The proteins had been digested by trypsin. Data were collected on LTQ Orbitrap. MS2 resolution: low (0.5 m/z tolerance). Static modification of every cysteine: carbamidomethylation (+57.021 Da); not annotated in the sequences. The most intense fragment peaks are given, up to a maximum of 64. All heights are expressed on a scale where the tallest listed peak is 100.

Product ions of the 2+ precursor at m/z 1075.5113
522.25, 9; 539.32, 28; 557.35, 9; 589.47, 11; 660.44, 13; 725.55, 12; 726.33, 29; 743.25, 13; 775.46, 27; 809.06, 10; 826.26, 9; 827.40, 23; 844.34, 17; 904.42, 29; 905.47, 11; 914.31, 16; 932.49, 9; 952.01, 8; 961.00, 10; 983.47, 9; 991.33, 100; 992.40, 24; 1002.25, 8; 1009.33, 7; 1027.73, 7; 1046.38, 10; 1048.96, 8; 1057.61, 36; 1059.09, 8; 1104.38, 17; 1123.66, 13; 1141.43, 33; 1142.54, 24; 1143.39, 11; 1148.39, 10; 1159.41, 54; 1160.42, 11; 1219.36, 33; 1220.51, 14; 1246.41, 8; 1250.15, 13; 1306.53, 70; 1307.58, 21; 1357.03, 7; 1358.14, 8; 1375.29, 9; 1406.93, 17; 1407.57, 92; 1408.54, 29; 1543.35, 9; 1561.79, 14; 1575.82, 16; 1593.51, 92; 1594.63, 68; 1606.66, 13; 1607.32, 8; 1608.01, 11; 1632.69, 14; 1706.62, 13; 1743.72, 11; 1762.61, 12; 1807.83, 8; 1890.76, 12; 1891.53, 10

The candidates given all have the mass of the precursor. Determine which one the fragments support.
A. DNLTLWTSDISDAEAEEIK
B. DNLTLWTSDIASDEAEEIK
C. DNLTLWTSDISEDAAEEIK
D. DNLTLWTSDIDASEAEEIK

(C)

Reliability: 99%
Assigned peaks: 539.32 = b5-H2O | 557.35 = b5 | 589.47 = y5 | 660.44 = y6 | 726.33 = b6-NH3 | 743.25 = b6 | 775.46 = y7 | 826.26 = b7-H2O | 827.40 = b7-NH3 | 844.34 = b7 | 904.42 = y8 | 905.47 = y8 isotope | 914.31 = b8-NH3 | 961.00 = y17++ | 991.33 = y9 | 992.40 = y9 isotope | 1046.38 = b9 | 1104.38 = y10 | 1141.43 = b10-H2O | 1142.54 = b10-H2O isotope | 1159.41 = b10 | 1160.42 = b10 isotope | 1219.36 = y11 | 1220.51 = y11 isotope | 1246.41 = b11 | 1306.53 = y12 | 1307.58 = y12 isotope | 1407.57 = y13 | 1408.54 = y13 isotope | 1561.79 = b14 | 1593.51 = y14 | 1594.63 = y14 isotope | 1632.69 = b15 | 1706.62 = y15 | 1743.72 = b16-H2O | 1807.83 = y16 | 1890.76 = b17